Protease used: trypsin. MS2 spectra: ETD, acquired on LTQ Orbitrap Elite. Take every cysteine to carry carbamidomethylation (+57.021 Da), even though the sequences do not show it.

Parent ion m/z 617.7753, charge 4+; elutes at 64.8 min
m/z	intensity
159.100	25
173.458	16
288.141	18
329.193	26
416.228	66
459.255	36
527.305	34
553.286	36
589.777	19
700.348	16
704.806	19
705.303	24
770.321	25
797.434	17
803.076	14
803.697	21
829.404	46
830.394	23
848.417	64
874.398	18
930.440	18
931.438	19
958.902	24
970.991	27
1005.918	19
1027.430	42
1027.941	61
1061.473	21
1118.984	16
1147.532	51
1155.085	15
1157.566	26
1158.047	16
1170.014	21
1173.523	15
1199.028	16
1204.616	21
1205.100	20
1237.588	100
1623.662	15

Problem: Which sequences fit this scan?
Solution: ESKPYPEDPSCTMTEFHSTPK
ID confidence: very high

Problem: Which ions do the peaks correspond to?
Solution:
mz,ion
329.193,z(3)
416.228,z(4)
553.286,z(5)
700.348,z(6)
829.404,z(7)
930.440,z(8)
1061.473,z(9)
705.303,z(12)²⁺
1005.918,z(17)²⁺
459.255,c(4)
848.417,c(7)
1147.532,c(10)
704.806,c(12)²⁺
770.321,c(13)²⁺
958.902,c(16)²⁺
1027.430,c(17)²⁺
1170.014,c(20)²⁺
931.438,z(8) M+1
1027.941,c(17)²⁺ M+1